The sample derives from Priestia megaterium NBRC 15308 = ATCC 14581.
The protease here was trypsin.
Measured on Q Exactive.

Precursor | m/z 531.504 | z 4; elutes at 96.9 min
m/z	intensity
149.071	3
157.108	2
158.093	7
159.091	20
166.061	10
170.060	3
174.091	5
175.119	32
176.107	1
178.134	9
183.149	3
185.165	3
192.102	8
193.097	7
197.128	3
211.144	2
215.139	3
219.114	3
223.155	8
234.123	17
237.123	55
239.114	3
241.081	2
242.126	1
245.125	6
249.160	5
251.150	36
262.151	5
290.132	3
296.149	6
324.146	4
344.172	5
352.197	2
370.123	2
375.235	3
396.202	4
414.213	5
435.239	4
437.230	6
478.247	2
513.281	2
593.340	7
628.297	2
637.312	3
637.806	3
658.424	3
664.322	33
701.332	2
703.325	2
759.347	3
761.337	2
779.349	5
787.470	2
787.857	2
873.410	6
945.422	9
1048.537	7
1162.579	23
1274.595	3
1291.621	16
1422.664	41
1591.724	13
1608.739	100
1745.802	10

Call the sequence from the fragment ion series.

Neutral precursor mass: 2121.987 Da, from m/z 531.504 at charge 4+.

y-ion ladder, read starting at the C-terminus, from H2O plus a proton (19.018):
y1 175.119: +156.101 = R
y2 262.151: +87.032 = S
y3 375.235: +113.084 = L/I
y4 478.247: +103.012 = C
y5 664.322: +186.075 = W
y6 779.349: +115.027 = D
y8 1048.537: +269.188 = a gap consistent with L/I + R
y9 1162.579: +114.042 = N
y10 1291.621: +129.042 = E
y11 1422.664: +131.043 = M
y12 1608.739: +186.075 = W
y13 1745.802: +137.063 = H
What is left from the last y ion to MH+: 377.19 = a gap (residues unknown)

Partial sequence: {377.19}HWMEN{269.188}DWCLSR. Any L could be I.

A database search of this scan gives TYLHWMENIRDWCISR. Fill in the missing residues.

- TYL: calculated 377.195, observed 377.19
- IR: calculated 269.185, observed 269.188
The whole peptide comes to 2121.988 Da, against 2121.987 measured.

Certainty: secure
What each peak is:
mz,ion
157.108,y1-H2O
158.093,y1-NH3
159.091,W immonium
175.119,y1
223.155,LH-CO internal
237.123,a2
245.125,y2-NH3
251.150,LH internal
262.151,y2
296.149,HW-CO internal
324.146,HW internal
375.235,y3
414.213,YLH internal
437.230,LHW internal
478.247,y4
513.281,ENIR internal
637.312,y10-H2O²⁺
637.806,y10-NH3²⁺
664.322,y5
703.325,y11-NH3²⁺
761.337,y6-H2O
779.349,y6
873.410,y13²⁺
1048.537,y8
1162.579,y9
1274.595,y10-NH3
1291.621,y10
1422.664,y11
1591.724,y12-NH3
1608.739,y12
1745.802,y13